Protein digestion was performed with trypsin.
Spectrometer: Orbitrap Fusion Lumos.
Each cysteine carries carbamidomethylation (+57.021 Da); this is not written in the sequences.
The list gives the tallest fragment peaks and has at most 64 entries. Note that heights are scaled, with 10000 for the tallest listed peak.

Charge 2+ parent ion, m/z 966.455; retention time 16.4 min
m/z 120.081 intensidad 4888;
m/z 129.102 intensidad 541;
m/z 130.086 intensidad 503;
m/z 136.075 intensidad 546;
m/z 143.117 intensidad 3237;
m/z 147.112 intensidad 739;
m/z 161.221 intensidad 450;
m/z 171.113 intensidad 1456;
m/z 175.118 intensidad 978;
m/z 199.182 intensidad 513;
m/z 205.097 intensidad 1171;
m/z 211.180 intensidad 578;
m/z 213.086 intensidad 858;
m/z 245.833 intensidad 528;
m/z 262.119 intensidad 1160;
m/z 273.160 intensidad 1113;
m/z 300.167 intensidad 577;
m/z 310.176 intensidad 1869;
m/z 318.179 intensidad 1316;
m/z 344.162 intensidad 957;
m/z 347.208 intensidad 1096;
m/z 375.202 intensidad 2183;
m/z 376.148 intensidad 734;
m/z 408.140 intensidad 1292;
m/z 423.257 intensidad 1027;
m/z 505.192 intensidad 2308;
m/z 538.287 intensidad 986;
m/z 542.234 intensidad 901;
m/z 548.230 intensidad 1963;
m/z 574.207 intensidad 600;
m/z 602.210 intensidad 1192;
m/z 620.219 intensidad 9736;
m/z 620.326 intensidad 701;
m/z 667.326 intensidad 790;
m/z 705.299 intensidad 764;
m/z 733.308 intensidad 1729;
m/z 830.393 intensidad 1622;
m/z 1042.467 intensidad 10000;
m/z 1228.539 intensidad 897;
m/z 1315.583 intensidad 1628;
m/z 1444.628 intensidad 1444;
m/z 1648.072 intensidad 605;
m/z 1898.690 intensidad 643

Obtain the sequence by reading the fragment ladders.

Precursor neutral mass is 1930.895 Da (m/z 966.455, charge state 2+).

y ions in order from the C-terminus, measured from water plus a proton (19.018):
y1 147.112: +128.094 = K
y2 310.176: +163.064 = Y
y3 423.257: +113.081 = L/I
y4 538.287: +115.030 = D
y5 667.326: +129.039 = E
y6 830.393: +163.067 = Y
y8 1042.467: +212.074 = a gap that fits D + P (order open)
y9 1228.539: +186.072 = W
y10 1315.583: +87.044 = S
y11 1444.628: +129.045 = E
Beyond the last y ion, up to the whole peptide (MH+): 487.27 = residues left unassigned

b ions: N-terminus first, starting mass one proton (1.007):
b2 171.113: +170.106 = a gap that fits A + V, or G + L/I (order open)
b3 318.179: +147.066 = F
b4 375.202: +57.023 = G

b 375.202 plus y 1444.628 differs from the neutral mass plus two protons by 113.08 = L/I

These singly charged ions give only part of the sequence: (170.106 Da)FGLESW(212.074 Da)YEDLYK. Leu and Ile weigh the same, so both are written L.

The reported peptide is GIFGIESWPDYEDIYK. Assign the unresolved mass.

GI weighs 170.106, for the gap of 170.106.
PD weighs 212.080, for the gap of 212.074.
Total: 1930.899 Da calculated, 1930.895 Da from the precursor.

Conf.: 99%
Fragment matches:
1042.467	y8
620.219	int. PDYED
120.081	imm(F)
143.117	a2
505.192	int. PDYE
375.202	b4
310.176	y2
733.308	int. PDYEDI
1315.583	y10
830.393	y6
171.113	b2
1444.628	y11
318.179	b3
408.140	int. DYE
205.097	int. FG
347.208	a4
423.257	y3
538.287	y4
1228.539	y9
213.086	int. PD
667.326	y5
147.112	y1
376.148	int. PDY
300.167	b3-H2O
136.075	imm(Y)
129.102	y1-H2O
130.086	y1-NH3